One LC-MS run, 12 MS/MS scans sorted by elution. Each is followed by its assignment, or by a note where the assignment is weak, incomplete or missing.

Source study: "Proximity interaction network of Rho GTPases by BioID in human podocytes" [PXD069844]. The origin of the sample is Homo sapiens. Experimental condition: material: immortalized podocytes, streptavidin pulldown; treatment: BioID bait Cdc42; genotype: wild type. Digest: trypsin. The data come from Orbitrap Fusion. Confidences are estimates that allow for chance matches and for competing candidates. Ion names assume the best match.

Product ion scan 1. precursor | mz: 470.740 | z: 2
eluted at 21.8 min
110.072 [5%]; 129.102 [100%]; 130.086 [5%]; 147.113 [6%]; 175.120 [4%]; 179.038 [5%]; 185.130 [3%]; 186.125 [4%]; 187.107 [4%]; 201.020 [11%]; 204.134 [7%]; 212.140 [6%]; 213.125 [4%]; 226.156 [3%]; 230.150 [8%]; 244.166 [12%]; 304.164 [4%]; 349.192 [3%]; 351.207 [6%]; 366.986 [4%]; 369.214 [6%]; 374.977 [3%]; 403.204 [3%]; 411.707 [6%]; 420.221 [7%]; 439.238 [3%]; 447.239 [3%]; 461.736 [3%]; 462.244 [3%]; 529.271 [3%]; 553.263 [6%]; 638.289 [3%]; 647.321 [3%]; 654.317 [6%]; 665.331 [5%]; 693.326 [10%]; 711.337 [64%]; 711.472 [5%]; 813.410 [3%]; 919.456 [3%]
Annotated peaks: y1-H2O 129.102, y1-NH3 130.086, y1 147.113, y2-H2O 186.125, y2-NH3 187.107, y2 204.134, b2-H2O 212.140, b2-NH3 213.125, b2 230.150, y3 351.207, y8-NH3++ 411.707, y8++ 420.221, p-H2O++ 461.736, y5 553.263, y6 654.317, y7-H2O 693.326, y7 711.337
Peptide call: TKGTS[Formyl]SFGK
ID confidence: 45%
Competing matches: TKGTSS[Formyl]FGK (confidence 45%)
From protein: Large ribosomal subunit protein eL37 (RPL37, P61927)

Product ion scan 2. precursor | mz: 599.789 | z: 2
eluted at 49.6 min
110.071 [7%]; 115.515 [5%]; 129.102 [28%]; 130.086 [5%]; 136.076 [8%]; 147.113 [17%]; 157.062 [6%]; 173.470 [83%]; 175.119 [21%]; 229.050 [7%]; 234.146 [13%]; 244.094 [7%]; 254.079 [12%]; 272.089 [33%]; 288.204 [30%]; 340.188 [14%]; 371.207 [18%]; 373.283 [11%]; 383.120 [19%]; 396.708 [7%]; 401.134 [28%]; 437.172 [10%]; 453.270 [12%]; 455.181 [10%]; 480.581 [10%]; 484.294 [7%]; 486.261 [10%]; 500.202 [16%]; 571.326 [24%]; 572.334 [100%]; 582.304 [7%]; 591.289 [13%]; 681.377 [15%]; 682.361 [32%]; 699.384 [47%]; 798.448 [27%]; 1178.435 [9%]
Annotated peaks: Imm-H 110.071, y1-H2O 129.102, y1-NH3 130.086, y1 147.113, y2 234.146, a2 244.094, b2-H2O 254.079, b2 272.089, y3 371.207, b3-H2O 383.120, b3 401.134, y4 484.294, b4 500.202, y5 571.326, y6-H2O 681.377, y6-NH3 682.361, y6 699.384, y7 798.448
Peptide call: [Formyl]-ENEVQSLHSK
ID confidence: 85%
Intensity explained: 49%
From protein: Kinectin (KTN1, Q86UP2)
Residues whose order the peaks leave open: E1-N2

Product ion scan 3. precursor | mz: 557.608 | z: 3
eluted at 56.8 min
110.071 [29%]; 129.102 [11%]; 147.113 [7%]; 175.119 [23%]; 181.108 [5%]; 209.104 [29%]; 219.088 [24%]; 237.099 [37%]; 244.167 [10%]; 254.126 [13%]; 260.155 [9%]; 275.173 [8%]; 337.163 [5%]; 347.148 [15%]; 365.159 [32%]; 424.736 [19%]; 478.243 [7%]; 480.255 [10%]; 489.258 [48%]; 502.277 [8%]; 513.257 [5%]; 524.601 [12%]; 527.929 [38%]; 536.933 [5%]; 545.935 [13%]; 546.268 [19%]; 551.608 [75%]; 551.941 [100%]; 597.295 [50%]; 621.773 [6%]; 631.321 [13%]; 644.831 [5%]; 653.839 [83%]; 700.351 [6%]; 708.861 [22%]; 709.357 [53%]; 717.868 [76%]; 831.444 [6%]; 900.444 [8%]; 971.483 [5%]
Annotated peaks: Imm-H 110.071, y1 175.119, a2 209.104, b2-H2O 219.088, b2 237.099, y4++ 260.155, a3 337.163, b3-H2O 347.148, b3 365.159, y7++ 424.736, b4 478.243, y8-H2O++ 480.255, y8++ 489.258, y4-NH3 502.277, y13+++ 524.601, p-H2O+++ 551.608, p-NH3+++ 551.941, y10++ 597.295, y5-NH3 631.321, y11-H2O++ 644.831, y11++ 653.839, y12-H2O++ 708.861, y12-NH3++ 709.357, y12++ 717.868, y7-NH3 831.444
Peptide call: [Formyl]-AHQITDESLESTRR
ID confidence: 85%
Intensity explained: 83%
From protein: Synaptosomal-associated protein 23 (SNAP23, O00161)
Residues whose order the peaks leave open: T5-D6, S8-E10, S11-R13

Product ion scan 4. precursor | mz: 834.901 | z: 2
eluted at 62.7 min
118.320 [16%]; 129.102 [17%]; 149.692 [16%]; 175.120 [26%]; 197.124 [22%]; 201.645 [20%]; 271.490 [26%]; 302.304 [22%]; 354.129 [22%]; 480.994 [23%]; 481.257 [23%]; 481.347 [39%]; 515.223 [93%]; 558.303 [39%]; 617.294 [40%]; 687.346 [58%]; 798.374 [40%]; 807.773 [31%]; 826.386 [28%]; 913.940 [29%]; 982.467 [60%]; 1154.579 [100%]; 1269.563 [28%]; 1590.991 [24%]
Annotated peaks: y1 175.120, b4 515.223, y5 558.303, y6 687.346, p-NH3++ 826.386, b9 982.467, y11 1154.579, b12 1269.563
Peptide call: [Formyl]-SQRDPLAADESAPQR
ID confidence: 30%
Competing matches: S[Formyl]QRDPLAADESAPQR (confidence 10%)

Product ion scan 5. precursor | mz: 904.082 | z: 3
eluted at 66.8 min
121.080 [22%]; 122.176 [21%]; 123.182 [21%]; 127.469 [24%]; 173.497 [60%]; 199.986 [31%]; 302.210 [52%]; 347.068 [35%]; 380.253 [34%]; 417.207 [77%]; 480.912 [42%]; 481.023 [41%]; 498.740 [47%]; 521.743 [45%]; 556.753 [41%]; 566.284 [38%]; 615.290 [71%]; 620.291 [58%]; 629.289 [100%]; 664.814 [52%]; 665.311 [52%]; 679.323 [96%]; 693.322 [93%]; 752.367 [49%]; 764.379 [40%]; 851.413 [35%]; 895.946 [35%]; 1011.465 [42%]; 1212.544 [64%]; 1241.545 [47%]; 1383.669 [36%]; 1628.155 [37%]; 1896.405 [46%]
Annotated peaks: b7-H2O++ 417.207, b8-H2O++ 498.740, b9-NH3++ 556.753, y6 566.284, b10-H2O++ 620.291, b10++ 629.289, b11++ 664.814, b11++ iso1 665.311, b12++ 693.322, y7 752.367, b6 764.379, b7 851.413, y11 1212.544
Peptide call: RVEHNQSYS[Formyl]QAGITETEWTSGSSK
ID confidence: 15%
Competing matches: RVEHNQS[Formyl]YSQAGITETEWTSGSSK (confidence 15%)

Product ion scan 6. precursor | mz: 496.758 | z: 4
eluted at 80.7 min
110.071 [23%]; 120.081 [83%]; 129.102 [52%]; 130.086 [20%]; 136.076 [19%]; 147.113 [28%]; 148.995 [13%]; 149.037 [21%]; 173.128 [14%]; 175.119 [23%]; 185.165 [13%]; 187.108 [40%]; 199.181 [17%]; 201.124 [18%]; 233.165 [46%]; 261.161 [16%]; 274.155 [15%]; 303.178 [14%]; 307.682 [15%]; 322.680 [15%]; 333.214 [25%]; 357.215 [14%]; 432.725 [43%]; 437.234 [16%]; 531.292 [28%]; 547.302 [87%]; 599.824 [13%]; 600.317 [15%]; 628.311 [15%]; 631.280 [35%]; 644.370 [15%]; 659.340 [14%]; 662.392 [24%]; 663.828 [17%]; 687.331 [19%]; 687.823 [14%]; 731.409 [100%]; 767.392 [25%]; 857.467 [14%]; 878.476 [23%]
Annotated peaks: Imm-H 110.071, Imm-F 120.081, y1-H2O 129.102, y1-NH3 130.086, y1 147.113, y3 333.214, int(GLK[Carboxymethyl]) 357.215, y12++ 599.824, b13++ 628.311, a7 659.340, b14++ 663.828, b7 687.331, y9 857.467
Peptide call: GGLK[Carboxymethyl]GSEVGFHGAAPDISVK
ID confidence: 35%

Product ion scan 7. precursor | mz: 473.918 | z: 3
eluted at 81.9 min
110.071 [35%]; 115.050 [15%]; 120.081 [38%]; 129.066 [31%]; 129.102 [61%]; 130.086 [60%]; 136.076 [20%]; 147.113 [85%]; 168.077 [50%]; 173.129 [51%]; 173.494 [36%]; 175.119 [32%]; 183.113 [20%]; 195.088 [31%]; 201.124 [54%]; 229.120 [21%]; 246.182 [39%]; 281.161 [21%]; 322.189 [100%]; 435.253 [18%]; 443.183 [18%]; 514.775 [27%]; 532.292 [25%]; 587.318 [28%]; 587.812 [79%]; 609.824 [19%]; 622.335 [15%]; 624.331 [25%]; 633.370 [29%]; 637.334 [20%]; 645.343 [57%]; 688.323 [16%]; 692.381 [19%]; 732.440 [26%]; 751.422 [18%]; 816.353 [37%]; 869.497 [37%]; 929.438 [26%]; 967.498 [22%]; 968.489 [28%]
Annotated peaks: Imm-H 110.071, y1-H2O 129.102, y1-NH3 130.086, y1 147.113, a2 201.124, b2 229.120, y2 246.182, y7++ 435.253, y9++ 532.292, y10-NH3++ 587.812, y5 633.370, b11++ 637.334, b6 688.323, y6 732.440, y7 869.497
Peptide call: [Formyl]-SIQGHHVC[Carboxymethyl]LLVK
ID confidence: 70%
Competing matches: S[Formyl]IQGHHVC[Carboxymethyl]LLVK (confidence 10%)
From protein: AP-3 complex subunit delta-1 (AP3D1, O14617)

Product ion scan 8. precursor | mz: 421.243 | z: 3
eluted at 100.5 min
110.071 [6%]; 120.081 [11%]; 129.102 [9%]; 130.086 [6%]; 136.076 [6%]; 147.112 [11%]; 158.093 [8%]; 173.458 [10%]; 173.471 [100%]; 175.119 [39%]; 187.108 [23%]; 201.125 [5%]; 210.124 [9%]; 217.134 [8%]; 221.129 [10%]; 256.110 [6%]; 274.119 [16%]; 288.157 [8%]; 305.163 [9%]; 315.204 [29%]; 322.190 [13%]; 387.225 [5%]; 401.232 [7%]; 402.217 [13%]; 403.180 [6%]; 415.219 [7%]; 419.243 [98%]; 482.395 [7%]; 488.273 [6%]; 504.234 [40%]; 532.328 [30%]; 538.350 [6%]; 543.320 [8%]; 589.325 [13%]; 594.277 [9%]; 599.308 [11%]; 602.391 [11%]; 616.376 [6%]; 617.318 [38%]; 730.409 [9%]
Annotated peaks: Imm-F 120.081, y1-NH3 158.093, y1 175.119, y3++ 210.124, int(TK[Carboxymethyl]) 288.157, y2-NH3 305.163, y2 322.190, y3-H2O 401.232, y3-NH3 402.217, int(K[Carboxymethyl]DI) 415.219, y3 419.243, b4 504.234, y4 532.328, a5 589.325, b5-H2O 599.308, b5 617.318, b6 730.409
Peptide call: TTK[Carboxymethyl]DIILPFR
ID confidence: 70%

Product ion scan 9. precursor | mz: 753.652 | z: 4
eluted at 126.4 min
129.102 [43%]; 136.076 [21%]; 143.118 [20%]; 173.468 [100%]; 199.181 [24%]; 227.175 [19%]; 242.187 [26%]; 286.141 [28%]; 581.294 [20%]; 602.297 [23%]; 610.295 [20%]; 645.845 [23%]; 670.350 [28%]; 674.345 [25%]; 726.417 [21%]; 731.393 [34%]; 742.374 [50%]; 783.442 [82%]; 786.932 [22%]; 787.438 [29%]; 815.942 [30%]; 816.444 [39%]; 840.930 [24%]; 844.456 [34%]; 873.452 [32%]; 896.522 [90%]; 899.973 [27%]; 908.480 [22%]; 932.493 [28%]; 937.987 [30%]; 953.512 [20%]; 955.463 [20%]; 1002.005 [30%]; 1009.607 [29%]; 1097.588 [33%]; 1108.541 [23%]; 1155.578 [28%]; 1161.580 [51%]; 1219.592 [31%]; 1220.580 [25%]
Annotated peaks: a2 143.118, int(LL-CO) 199.181, int(LL) 227.175, b3 286.141, y10++ 581.294, b7 670.350, y11++ 674.345, b8 783.442, y14++ 815.942, y14++ iso1 816.444, y15++ 873.452, b9 896.522, y17++ 1002.005, b10 1009.607, y10 1161.580
Peptide call: GIDKQGALLLEQDGIIK[Carboxymethyl]PWM[Oxidation]GGEISLR
ID confidence: 35%

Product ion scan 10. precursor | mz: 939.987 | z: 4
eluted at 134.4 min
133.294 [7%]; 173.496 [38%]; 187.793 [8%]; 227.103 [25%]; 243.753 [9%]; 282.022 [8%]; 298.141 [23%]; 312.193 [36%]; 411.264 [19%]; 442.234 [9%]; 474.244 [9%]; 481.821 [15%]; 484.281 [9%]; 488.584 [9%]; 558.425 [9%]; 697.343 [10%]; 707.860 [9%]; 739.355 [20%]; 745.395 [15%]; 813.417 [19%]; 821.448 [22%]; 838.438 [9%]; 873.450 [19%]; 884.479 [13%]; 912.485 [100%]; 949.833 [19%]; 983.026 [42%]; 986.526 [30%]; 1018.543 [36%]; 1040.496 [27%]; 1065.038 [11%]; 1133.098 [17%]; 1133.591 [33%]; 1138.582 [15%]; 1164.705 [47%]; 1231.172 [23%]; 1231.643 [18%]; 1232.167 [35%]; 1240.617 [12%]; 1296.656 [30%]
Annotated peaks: int(PE) 227.103, int(PEA) 298.141, y7 745.395, b7 813.417, y8 873.450, b8 912.485, y19++ 983.026, y9 986.526, y20++ 1018.543, y22++ 1133.098, y22++ iso1 1133.591, b10 1138.582, b12 1296.656
Peptide call: VVEREEAVPEASPVTQAGASVITVETVIQENVGAQK with a sodium ion in place of a proton (+21.982 Da) (unlocalised)
ID confidence: 40%

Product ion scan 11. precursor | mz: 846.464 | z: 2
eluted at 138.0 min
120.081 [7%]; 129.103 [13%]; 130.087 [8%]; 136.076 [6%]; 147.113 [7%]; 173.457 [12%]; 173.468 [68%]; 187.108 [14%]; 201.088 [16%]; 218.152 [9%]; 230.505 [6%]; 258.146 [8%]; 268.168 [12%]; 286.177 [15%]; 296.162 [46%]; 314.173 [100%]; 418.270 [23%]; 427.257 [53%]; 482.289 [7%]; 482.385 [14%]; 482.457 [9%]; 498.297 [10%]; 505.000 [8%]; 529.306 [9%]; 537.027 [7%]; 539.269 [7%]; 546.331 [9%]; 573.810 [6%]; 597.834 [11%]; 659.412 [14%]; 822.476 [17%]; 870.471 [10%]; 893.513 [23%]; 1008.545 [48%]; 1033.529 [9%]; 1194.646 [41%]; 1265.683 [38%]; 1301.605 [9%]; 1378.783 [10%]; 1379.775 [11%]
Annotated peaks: y1-H2O 129.103, y1-NH3 130.087, Imm-Y 136.076, y1 147.113, y2 218.152, y4 418.270, y5-NH3 529.306, y5 546.331, b10++ 573.810, y6 659.412, y7 822.476, b8 870.471, y8 893.513, y9 1008.545, b9 1033.529
Peptide call: ASLLAK[Succinyl]DAYLQSLAK
ID confidence: 85%
Intensity explained: 28%
From protein: Surfeit locus protein 6 (SURF6, O75683)
Residues whose order the peaks leave open: A1-K6, S12-L13

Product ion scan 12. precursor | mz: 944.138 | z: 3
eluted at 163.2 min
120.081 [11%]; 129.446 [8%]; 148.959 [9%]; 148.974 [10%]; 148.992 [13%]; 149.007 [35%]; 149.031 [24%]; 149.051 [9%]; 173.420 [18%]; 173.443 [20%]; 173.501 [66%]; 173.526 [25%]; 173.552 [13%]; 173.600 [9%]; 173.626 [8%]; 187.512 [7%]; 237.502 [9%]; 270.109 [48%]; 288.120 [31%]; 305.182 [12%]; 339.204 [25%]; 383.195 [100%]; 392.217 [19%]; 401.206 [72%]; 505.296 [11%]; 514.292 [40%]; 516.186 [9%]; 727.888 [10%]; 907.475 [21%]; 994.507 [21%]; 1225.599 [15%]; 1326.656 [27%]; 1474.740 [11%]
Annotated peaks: Imm-F 120.081, b3-H2O 270.109, b3 288.120, y3 305.182, int(QPL) 339.204, b4-H2O 383.195, y4 392.217, b4 401.206, y5 505.296, b5 514.292, y9 907.475, y10 994.507, y13 1225.599, y14 1326.656
Peptide call: [Formyl]-SATLLYDQPLQVFTGSSSSSDLISGTK
ID confidence: 40%